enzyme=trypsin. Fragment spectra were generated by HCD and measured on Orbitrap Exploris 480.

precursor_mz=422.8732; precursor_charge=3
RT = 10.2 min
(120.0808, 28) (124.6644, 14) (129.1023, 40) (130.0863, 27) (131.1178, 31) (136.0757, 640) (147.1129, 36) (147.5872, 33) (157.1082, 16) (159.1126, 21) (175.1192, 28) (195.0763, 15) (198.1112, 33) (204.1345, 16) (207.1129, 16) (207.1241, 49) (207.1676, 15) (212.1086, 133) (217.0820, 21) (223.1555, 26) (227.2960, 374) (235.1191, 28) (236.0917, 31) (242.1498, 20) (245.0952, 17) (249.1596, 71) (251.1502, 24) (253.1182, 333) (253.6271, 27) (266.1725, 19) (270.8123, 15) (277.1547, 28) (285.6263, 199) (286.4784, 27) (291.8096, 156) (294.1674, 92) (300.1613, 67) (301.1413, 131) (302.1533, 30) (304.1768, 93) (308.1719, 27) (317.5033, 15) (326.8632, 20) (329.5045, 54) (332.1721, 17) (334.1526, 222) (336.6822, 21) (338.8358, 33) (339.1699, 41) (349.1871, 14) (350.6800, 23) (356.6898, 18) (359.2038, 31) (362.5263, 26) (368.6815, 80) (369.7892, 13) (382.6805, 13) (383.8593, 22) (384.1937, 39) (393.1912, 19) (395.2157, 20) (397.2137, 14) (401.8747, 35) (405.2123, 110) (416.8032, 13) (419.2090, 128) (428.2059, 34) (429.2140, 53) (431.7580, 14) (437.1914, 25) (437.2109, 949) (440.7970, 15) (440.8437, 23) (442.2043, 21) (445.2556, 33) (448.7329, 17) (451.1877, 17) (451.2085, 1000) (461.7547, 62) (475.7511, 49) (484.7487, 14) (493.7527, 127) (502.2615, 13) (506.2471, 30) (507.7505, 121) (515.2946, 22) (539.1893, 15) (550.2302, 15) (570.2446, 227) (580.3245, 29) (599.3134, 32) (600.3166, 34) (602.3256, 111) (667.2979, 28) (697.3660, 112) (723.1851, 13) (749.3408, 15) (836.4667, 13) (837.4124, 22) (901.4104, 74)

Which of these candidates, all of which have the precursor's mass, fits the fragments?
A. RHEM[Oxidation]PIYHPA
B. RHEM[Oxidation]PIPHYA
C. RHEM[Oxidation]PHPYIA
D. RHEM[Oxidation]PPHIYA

D, RHEM[Oxidation]PPHIYA. A count of matched b and y ions gives 10 for A, 12 for B, 12 for C and 15 for D.

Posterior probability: 99%
Fragment annotation:
Y immonium	136.0757
b2++	147.5872
PH-CO internal	207.1241
b3++	212.1086
HI-CO internal	223.1555
PH internal	235.1191
M[Oxidation]P internal	245.0952
IY-CO internal	249.1596
HI internal	251.1502
y2	253.1182
a2	266.1725
IY internal	277.1547
b4++	285.6263
b2	294.1674
PPH internal	332.1721
b5++	334.1526
y6++	349.1871
b6++	382.6805
a3	395.2157
b7-H2O++	442.2043
PPHI internal	445.2556
b7++	451.2085
b4-CH4SO	506.2471
b8++	507.7505
b4	570.2446
y5	600.3166
b5	667.2979
y6	697.3660
b7-CH4SO	837.4124
b7	901.4104